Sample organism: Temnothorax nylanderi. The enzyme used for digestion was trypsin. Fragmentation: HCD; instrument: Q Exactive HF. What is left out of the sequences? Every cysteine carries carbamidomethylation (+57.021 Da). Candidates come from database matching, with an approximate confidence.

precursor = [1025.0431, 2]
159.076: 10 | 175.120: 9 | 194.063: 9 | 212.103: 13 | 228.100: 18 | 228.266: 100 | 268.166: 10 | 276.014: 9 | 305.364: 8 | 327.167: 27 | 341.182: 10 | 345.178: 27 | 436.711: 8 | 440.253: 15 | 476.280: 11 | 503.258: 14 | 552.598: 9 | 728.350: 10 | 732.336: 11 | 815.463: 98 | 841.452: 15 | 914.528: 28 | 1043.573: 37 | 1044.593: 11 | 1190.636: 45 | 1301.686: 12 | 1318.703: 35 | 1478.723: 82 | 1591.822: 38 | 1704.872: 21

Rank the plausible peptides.
SASVLLCQFEVPLESTLR (99%)

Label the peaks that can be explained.
y1 = 175.12; y4 = 476.28; y7 = 815.46; y8 = 914.53; y9 = 1043.57; y10 = 1190.64; y11 = 1318.70; y12 = 1478.72; y13 = 1591.82; y14 = 1704.87; b2 = 159.08; b4 = 345.18; y11-NH3 = 1301.69; b3-H2O = 228.10; b4-H2O = 327.17; b5-H2O = 440.25

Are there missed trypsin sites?
Missed sites: 0.